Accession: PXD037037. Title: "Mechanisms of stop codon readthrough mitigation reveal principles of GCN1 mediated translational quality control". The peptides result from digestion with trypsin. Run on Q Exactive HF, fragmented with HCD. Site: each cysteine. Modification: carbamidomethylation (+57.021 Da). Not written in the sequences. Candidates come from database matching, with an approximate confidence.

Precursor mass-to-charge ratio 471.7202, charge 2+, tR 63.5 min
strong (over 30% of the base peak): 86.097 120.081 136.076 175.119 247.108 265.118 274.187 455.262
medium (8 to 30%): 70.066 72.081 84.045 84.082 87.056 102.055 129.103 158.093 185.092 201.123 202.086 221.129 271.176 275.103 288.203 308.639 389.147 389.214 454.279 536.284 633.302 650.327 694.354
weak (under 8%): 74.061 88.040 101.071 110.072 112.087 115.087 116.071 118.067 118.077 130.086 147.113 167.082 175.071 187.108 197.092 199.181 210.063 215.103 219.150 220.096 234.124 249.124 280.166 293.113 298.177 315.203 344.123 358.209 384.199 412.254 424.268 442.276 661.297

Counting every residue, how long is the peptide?
A total of 7 residues.

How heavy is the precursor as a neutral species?
Taking the proton mass 1.00728 off the m/z and then multiplying by 2 gives 941.426 Da.

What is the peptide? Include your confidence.
EYNFDVR, almost certain

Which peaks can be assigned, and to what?
y_1 = 175.119 | y_2 = 274.187 | y_3 = 389.214 | y_4 = 536.284 | y_5 = 650.327 | b_2 = 293.113 | y_1-17 = 158.093 | y_5-17 = 633.302 | b_2-18 = 275.103 | b_3-18 = 389.147 | a_1 = 102.055 | a_2 = 265.118 | internal DV-28 = 187.108 | internal DV = 215.103 | imm(V) = 72.081 | imm(E-18) = 84.045 | imm(N) = 87.056 | imm(D) = 88.040 | imm(R-17) = 112.087 | imm(F) = 120.081 | imm(Y) = 136.076